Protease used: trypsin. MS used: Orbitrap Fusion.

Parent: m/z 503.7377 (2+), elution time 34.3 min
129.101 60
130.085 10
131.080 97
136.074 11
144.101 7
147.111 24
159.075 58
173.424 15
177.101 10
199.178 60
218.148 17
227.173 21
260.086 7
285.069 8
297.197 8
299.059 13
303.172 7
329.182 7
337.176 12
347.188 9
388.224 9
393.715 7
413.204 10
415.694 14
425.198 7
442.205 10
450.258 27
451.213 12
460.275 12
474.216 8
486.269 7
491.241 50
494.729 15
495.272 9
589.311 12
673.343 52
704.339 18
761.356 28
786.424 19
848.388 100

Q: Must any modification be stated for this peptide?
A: No reportable modification.

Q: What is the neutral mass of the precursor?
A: From (m/z − 1.00728) × 2 we get 1005.461 Da.

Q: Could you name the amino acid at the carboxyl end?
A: Lysine [K].

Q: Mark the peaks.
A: 129.101 y1-H2O, 130.085 y1-NH3, 131.080 a2, 147.111 y1, 159.075 b2, 218.148 y2, 260.086 int. SGD, 329.182 y3-H2O, 347.188 y3, 415.694 y8-H2O++, 451.213 y9-H2O++, 460.275 y4, 494.729 parent-H2O++, 589.311 y5, 704.339 y6, 761.356 y7, 848.388 y8

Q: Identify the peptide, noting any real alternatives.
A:
1. SASGDELEAK 99%

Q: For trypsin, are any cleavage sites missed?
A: Zero missed sites.

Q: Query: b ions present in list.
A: b2.

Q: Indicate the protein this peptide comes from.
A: ABC transporter, ATP-binding protein (CLOSTASPAR_06796, C0DBY9, [Clostridium] asparagiforme), residues 36 to 45.